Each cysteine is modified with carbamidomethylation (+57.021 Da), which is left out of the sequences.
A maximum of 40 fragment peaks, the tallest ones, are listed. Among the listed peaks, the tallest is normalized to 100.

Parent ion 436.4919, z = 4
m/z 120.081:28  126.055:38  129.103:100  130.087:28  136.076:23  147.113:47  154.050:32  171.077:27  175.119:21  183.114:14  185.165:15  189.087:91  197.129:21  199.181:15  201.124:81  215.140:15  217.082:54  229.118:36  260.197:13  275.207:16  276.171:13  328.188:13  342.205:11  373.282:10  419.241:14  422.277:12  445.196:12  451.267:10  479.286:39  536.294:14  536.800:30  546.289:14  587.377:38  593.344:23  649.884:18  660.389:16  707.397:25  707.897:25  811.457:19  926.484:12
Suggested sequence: SEIDLLDIRHEFKK - 99%
Theoretical neutral mass: 1741.9363 Da
Precursor error: +1.3 ppm
Bond coverage: 9 of 13
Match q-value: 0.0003
Organism: Mus musculus
Assignments:
y(1) +K 147.113
y(2) +K 275.207
y(3) +F 422.277
y(7)++ 479.286
y(8)++ +D 536.800
y(9)++ +L 593.344
y(10)++ +L 649.884
y(11)++ +D 707.397
b(2) +SE 217.082
b(4) +ID 445.196
y(1)-H2O 129.103
y(1)-NH3 130.087
a(2) 189.087
int IDL 342.205
int IRHE 536.294
imm F 120.081
y(11)++ 13C 707.897

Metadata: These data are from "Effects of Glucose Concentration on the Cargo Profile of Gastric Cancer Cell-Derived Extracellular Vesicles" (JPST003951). Sample species: Mus musculus. Experimental condition: strain: GAN-KP gastric cancer cells; material: extracellular vesicles from conditioned medium. Protease for the digest: trypsin. Instrument: Q Exactive.